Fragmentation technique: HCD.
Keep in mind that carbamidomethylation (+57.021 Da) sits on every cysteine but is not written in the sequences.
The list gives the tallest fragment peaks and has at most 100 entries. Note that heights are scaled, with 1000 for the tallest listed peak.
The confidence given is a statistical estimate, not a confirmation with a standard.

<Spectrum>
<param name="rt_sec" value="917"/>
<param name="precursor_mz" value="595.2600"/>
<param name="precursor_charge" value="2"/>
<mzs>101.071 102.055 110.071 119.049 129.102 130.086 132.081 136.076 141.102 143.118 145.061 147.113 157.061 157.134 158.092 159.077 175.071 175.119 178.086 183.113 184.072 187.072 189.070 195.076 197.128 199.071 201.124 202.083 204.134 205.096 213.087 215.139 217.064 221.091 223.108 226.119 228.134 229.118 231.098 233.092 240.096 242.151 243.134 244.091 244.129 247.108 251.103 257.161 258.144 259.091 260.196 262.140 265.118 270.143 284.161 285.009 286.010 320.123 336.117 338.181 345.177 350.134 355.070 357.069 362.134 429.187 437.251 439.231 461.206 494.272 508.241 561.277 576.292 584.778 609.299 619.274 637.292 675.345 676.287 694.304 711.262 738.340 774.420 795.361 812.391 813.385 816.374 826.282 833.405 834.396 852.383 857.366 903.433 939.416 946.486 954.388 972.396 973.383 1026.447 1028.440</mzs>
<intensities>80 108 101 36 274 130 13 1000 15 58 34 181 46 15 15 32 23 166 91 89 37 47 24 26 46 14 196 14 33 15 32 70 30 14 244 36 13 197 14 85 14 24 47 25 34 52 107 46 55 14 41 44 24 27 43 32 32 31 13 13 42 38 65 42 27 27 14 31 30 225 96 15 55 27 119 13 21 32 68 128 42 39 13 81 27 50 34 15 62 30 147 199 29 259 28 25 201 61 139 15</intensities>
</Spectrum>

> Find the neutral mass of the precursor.
1188.505 Da, found by subtracting 1.00728 from the m/z and multiplying the difference by 2.

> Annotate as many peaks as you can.
102.055 -> imm(E) | 136.076 -> imm(Y) | 158.092 -> y1-NH3 | 175.119 -> y1 | 184.072 -> internal SGG-H2O | 202.083 -> internal SGG | 223.108 -> a2 | 233.092 -> b2-H2O | 244.091 -> internal GGE | 251.103 -> b2 | 257.161 -> y2-NH3 | 320.123 -> b3-H2O | 336.117 -> internal DGY | 437.251 -> y3 | 461.206 -> y9-H2O²⁺ | 494.272 -> y4 | 609.299 -> y5 | 738.340 -> y6 | 795.361 -> y7 | 852.383 -> y8 | 939.416 -> y9 | 1026.447 -> y10

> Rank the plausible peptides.
YSSGGEDGYVR [0.99]

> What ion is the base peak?
That's imm(Y) at m/z 136.076, in other words the immonium ion of tyrosine.